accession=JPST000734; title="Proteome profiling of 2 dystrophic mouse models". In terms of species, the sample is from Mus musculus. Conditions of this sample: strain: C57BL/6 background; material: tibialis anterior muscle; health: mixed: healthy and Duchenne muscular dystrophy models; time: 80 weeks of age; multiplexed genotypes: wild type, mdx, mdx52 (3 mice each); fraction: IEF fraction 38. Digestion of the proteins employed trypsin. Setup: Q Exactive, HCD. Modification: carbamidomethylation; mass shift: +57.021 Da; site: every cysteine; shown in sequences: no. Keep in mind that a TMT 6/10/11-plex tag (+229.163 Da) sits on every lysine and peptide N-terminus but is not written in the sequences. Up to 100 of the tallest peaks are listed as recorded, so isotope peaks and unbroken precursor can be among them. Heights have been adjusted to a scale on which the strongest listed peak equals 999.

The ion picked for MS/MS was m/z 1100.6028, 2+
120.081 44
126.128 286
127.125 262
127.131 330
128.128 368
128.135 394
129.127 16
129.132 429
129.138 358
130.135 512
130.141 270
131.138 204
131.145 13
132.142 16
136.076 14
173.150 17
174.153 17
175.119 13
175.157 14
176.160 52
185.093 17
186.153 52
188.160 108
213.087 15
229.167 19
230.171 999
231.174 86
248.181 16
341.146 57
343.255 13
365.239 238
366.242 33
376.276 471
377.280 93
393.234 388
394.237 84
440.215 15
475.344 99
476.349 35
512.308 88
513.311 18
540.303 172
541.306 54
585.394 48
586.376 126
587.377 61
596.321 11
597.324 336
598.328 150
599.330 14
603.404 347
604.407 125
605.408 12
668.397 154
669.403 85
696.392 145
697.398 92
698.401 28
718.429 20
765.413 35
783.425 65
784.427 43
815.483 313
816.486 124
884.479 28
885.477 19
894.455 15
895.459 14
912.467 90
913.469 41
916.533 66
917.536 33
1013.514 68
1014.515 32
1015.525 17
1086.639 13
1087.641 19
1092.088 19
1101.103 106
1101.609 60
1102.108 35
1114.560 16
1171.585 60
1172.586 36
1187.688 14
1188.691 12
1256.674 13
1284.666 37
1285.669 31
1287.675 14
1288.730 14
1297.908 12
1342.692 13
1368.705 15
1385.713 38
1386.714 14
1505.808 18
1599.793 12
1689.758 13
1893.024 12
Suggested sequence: YFGVSETTGLTPDQVK (0.99)
Modified residues: only the fixed ones
Calculated monoisotopic mass: 2199.1829 Da
Error: +3.7 ppm
Bonds covered: 15 of 15
Cleavage: one end was not made by the enzyme
Peak identities:
376.276: y1+
475.344: y2+
603.404: y3+
718.429: y4+
815.483: y5+
916.533: y6+
1086.639: y8+
1187.688: y9+
1288.730: y10+
393.234: b1+
540.303: b2+
597.324: b3+
696.392: b4+
783.425: b5+
912.467: b6+
1013.514: b7+
1114.560: b8+
1171.585: b9+
1284.666: b10+
1385.713: b11+
585.394: y3-H2O+
586.376: y3-NH3+
765.413: b5-H2O+
894.455: b6-H2O+
365.239: a1+
512.308: a2+
668.397: a4+
1256.674: a10+
1092.088: parent-NH3++
185.093: int PD-CO
213.087: int PD
341.146: int PDQ
440.215: int PDQV
120.081: imm. F
136.076: imm. Y
230.171: whole tag
126.128: reporter
127.125: reporter
127.131: reporter
128.128: reporter
128.135: reporter
129.127: reporter
129.132: reporter
129.138: reporter
130.135: reporter
130.141: reporter
131.138: reporter
131.145: reporter
132.142: reporter M+1
231.174: whole tag M+1
366.242: a1+ M+1
377.280: y1+ M+1
394.237: b1+ M+1
476.349: y2+ M+1
513.311: a2+ M+1
541.306: b2+ M+1
587.377: y3-NH3+ M+1
598.328: b3+ M+1
599.330: b3+ M+2
604.407: y3+ M+1
605.408: y3+ M+2
669.403: a4+ M+1
697.398: b4+ M+1
698.401: b4+ M+2
784.427: b5+ M+1
816.486: y5+ M+1
895.459: b6-H2O+ M+1
913.469: b6+ M+1
917.536: y6+ M+1
1014.515: b7+ M+1
1015.525: b7+ M+2
1172.586: b9+ M+1
1188.691: y9+ M+1
1285.669: b10+ M+1
1386.714: b11+ M+1